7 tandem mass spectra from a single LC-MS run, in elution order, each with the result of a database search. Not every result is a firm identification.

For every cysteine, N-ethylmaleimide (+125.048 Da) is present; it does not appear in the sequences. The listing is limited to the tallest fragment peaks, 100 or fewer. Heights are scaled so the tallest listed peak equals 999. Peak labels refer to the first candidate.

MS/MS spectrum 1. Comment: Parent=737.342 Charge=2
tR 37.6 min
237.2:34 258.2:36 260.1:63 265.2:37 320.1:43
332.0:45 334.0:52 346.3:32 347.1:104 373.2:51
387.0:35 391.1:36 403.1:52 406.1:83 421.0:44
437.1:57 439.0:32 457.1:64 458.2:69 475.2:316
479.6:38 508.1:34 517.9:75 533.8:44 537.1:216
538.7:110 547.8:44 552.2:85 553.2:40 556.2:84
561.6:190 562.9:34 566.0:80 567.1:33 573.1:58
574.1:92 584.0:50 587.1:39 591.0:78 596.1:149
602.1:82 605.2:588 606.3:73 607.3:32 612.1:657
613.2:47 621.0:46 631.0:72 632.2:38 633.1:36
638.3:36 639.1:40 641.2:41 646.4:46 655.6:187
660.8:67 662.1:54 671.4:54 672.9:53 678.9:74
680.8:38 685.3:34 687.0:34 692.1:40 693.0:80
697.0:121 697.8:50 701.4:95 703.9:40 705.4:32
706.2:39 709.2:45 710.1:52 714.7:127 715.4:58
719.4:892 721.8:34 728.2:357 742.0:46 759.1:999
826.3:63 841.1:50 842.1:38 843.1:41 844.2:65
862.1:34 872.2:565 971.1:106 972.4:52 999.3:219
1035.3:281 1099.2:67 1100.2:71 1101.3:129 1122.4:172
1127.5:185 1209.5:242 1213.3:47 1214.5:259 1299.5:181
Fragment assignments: 347.1 = y3 +GDR | 475.2 = y4 +Q | 612.1 = y5 +H | 759.1 = y6 +F | 872.2 = y7 +I | 1035.3 = y8 +Y | 1122.4 = y9 +S | 561.6 = y9++ | 1209.5 = y10 +S | 605.2 = y10++ | 655.6 = y11++ +T | 265.2 = b2 +YT | 439.0 = b4 +SS | 602.1 = b5 +Y | 999.3 = b8 +IFH | 1127.5 = b9 +Q | 1299.5 = b11 +GD | 457.1 = y4-H2O | 458.2 = y4-NH3 | 334.0 = b3-H2O | 421.0 = b4-H2O | 697.0 = b6-H2O | 844.2 = b7-H2O | 237.2 = a2 | 574.1 = a5 | 728.2 = parent-H2O++ | 613.2 = y5 isotope
Candidate: YTSSYIFHQGDR - confident

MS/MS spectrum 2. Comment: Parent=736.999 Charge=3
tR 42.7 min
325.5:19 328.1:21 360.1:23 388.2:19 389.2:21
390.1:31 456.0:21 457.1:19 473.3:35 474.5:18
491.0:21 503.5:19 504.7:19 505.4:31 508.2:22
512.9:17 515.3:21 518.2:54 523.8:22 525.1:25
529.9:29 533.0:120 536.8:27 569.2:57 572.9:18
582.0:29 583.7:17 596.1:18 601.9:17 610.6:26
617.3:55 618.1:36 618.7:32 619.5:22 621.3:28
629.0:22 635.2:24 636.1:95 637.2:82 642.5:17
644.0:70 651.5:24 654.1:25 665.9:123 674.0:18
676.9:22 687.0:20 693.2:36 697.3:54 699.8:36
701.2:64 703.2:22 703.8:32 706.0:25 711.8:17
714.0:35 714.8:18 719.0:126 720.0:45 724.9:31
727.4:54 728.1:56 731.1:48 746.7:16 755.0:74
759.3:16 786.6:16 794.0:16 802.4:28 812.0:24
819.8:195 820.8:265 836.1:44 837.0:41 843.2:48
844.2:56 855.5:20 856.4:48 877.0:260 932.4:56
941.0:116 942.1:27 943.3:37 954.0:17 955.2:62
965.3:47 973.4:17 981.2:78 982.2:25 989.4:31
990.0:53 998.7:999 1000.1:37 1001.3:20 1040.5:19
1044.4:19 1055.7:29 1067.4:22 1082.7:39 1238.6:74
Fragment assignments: 536.8 = y9++ | 820.8 = y14++ | 877.0 = y15++ +L | 998.7 = y17++ +DQ | 665.9 = y17+++ | 328.1 = b3 +VID | 941.0 = y16++ or b17-H2O++
Candidate: VIDQLMDGTYAHGDHNMYK as its M+1 isotope - confident

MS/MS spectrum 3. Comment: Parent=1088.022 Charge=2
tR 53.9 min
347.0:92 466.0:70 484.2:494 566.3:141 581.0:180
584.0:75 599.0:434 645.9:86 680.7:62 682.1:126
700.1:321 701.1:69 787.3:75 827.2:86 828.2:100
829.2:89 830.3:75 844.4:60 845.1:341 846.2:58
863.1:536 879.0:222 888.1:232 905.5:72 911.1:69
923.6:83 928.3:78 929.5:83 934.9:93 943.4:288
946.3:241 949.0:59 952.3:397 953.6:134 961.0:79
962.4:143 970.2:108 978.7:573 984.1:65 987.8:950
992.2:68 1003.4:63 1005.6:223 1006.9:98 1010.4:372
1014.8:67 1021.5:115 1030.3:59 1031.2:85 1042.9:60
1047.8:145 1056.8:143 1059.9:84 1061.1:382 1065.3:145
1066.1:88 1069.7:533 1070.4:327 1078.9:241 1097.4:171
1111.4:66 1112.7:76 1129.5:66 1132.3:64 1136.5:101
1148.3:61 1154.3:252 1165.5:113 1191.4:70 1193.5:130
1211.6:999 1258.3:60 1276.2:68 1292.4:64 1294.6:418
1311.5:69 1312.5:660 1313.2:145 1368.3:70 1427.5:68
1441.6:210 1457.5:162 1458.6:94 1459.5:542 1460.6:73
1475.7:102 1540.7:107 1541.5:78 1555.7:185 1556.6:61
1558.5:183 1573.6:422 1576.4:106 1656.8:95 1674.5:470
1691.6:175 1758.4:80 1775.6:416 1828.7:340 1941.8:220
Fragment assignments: 347.0 = y3 +LSK | 484.2 = y4 +H | 599.0 = y5 +N(deam) | 700.1 = y6 +T | 1010.4 = y8 +FY | 1097.4 = y9 +S | 1154.3 = y10 +G | 1211.6 = y11 +G | 1312.5 = y12 +T | 1459.5 = y13 +F | 1573.6 = y14 +N | 787.3 = y14++ | 1674.5 = y15 +T | 1775.6 = y16 +T | 888.1 = y16++ | 952.3 = y18++ +GA | 987.8 = y19++ +A | 1021.5 = b11 | 1165.5 = b13 +GS | 1475.7 = b15 +FY | 1576.4 = b16 +T | 1691.6 = b17 +N(deam) | 1828.7 = b18 +H | 1941.8 = b19 +L | 1014.8 = b20++ +S | 466.0 = y4-H2O | 682.1 = y6-H2O | 992.2 = y8-H2O | 1193.5 = y11-H2O | 1441.6 = y13-H2O | 943.4 = y18-H2O++ | 584.0 = b7-H2O | 946.3 = b10-H2O | 1003.4 = b11-H2O | 1148.3 = b13-NH3 | 1457.5 = b15-H2O | 1558.5 = b16-H2O | 863.1 = y7 or b9 | 1078.9 = parent-H2O++ | 701.1 = y6 isotope | 1460.6 = y13 isotope
Candidate: TVAGATTNFTGGSFYTN(deam)HLSK - confident

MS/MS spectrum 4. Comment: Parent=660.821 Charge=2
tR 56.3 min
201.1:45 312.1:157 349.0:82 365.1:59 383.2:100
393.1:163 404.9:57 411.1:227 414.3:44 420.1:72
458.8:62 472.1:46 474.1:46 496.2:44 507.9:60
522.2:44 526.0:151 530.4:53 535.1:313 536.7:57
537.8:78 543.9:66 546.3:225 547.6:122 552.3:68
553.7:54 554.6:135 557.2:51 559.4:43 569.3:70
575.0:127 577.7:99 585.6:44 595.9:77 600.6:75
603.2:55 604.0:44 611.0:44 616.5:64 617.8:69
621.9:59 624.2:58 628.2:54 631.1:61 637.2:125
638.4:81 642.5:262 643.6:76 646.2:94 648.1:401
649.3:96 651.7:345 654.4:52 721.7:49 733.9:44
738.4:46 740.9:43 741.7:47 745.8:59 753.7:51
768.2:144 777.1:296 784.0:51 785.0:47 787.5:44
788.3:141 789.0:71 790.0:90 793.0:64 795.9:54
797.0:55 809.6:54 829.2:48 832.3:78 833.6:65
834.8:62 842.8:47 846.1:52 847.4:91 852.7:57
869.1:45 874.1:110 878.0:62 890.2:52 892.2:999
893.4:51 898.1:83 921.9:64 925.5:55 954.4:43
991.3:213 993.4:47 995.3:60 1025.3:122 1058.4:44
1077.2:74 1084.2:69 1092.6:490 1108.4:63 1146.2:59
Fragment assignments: 349.0 = y3 +AMK | 420.1 = y4 +A | 535.1 = y5 +N(deam) | 648.1 = y6 +I | 777.1 = y7 +E | 892.2 = y8 +D | 991.3 = y9 +V | 1092.6 = y10 +T | 631.1 = y6-NH3 | 312.1 = b3-H2O | 411.1 = b4-H2O | 526.0 = b5-H2O | 768.2 = b7-H2O | 954.4 = b9-H2O | 1025.3 = b10-H2O | 651.7 = parent-H2O++
Candidate: EVTVDEIN(deam)AAMK - confident

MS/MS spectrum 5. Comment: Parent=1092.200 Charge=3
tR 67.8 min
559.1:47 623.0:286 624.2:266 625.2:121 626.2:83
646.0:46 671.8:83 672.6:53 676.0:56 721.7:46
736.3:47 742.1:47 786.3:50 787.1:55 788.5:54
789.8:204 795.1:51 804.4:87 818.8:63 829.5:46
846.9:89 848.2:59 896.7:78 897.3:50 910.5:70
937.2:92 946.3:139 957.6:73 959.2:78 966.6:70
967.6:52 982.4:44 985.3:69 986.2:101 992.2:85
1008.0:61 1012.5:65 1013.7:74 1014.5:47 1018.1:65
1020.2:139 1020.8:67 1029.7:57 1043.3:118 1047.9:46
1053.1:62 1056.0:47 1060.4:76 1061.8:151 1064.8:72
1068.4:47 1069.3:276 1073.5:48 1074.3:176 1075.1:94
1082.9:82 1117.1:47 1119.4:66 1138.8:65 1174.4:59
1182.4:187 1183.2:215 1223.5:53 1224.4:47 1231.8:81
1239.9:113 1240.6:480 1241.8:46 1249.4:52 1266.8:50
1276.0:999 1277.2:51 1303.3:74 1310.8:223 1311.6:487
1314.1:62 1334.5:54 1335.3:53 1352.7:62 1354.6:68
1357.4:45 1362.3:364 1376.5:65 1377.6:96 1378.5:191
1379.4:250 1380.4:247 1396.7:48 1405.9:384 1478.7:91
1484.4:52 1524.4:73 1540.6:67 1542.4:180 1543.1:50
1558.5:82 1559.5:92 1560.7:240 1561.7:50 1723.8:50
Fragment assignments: 671.8 = y12++ | 789.8 = y14++ +HV | 846.9 = y15++ +I | 946.3 = y17++ +VT | 1061.8 = y19++ +TE | 1240.6 = y22++ +DNQ | 1276.0 = y23++ +A | 1311.6 = y24++ +A | 937.2 = y26+++ +ST | 1478.7 = y27++ +F | 986.2 = y27+++ | 1020.2 = y28+++ +T | 910.5 = b9 | 966.6 = b18++ | 1043.3 = b29+++
Candidate: SETFSTAADNQTEVTIHVLQGERPMAAQNK as its M+1 isotope - leaning; else SETFSTAADN(deam)QTEVTIHVLQGERPMAAQNK - doubtful; else SETFSTAADNQ(deam)TEVTIHVLQGERPMAAQNK - doubtful
The extra dalton could be deamidation or an isotope peak.

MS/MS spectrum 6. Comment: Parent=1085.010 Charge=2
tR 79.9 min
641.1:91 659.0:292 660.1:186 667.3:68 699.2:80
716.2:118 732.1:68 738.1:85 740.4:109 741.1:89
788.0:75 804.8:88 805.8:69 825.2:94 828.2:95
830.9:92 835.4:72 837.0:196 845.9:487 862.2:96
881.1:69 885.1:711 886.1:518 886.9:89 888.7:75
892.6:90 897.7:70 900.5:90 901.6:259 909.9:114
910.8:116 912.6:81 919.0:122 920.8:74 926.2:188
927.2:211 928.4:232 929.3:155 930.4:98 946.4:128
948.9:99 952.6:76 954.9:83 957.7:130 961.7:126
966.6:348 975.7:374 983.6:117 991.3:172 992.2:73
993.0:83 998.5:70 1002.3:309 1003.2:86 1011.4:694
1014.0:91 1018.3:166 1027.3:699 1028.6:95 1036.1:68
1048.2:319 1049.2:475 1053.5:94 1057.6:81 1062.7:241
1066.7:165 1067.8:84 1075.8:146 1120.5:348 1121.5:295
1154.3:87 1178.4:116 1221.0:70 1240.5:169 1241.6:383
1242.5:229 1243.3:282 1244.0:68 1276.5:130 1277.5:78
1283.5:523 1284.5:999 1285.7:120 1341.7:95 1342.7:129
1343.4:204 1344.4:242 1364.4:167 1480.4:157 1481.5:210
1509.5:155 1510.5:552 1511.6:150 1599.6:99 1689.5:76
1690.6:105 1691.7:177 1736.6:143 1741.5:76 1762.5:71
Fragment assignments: 659.0 = y6 | 885.1 = y8 +PE | 1048.2 = y9 +Y | 1510.5 = y13 | 862.2 = b8 | 991.3 = b9 +E | 1120.5 = b10 +E | 1283.5 = b11 +Y | 1509.5 = b13 +PE | 641.1 = b6-NH3 or y6-H2O | 886.1 = y8 isotope | 992.2 = b9 isotope | 1121.5 = b10 isotope | 1511.6 = y13 isotope
Candidate: KVTVETFGEEYPEPETLAE as its M+1 isotope - fairly confident

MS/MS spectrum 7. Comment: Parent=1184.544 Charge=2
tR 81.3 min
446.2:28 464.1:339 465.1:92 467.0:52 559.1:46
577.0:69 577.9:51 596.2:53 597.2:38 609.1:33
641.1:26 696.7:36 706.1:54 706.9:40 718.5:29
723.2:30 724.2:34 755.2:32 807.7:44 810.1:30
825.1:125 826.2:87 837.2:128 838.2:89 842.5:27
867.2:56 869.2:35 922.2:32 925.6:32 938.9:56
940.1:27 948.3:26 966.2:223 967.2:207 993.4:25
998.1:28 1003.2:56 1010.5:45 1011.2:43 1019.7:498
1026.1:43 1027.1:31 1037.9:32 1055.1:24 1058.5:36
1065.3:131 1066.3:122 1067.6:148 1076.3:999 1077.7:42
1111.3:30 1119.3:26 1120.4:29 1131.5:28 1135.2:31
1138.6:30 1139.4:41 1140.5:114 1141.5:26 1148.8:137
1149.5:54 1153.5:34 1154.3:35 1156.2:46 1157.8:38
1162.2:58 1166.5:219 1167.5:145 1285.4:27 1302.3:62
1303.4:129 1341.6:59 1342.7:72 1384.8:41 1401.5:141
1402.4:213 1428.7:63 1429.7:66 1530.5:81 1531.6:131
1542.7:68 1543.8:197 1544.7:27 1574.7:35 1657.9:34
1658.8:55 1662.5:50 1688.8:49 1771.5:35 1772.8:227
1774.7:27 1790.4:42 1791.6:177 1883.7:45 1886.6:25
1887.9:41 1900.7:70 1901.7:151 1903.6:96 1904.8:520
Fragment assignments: 464.1 = y4 | 577.0 = y5 +L | 837.2 = y7 +ME | 966.2 = y8 +E | 1065.3 = y9 +V | 1341.6 = y11 +YL | 1543.8 = y13 +N(deam)S | 1772.8 = y15 +ND | 1901.7 = y16 +E | 1019.7 = y17++ +H | 1076.3 = y18++ +I | 467.0 = b4 | 596.2 = b5 +E | 825.1 = b7 +ND | 1303.4 = b11 | 1402.4 = b12 +V | 1531.6 = b13 +E | 1662.5 = b14 +M | 1791.6 = b15 +E | 1904.8 = b16 +L | 446.2 = y4-H2O | 559.1 = y5-H2O | 948.3 = y8-H2O | 1883.7 = y16-H2O | 1067.6 = y18-H2O++ | 922.2 = b8-H2O | 1285.4 = b11-H2O | 1774.7 = b15-NH3 | 1886.6 = b16-H2O | 465.1 = y4 isotope | 838.2 = y7 isotope | 1544.7 = y13 isotope
Candidate: TDIHENDN(deam)SYLVEMELPGYK - tentative; else TDIHEN(deam)DNSYLVEMELPGYK - doubtful

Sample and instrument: Proteins were digested with trypsin. Setup: Orbitrap Fusion Lumos, CID. Fragment m/z values are accurate only to about 0.5.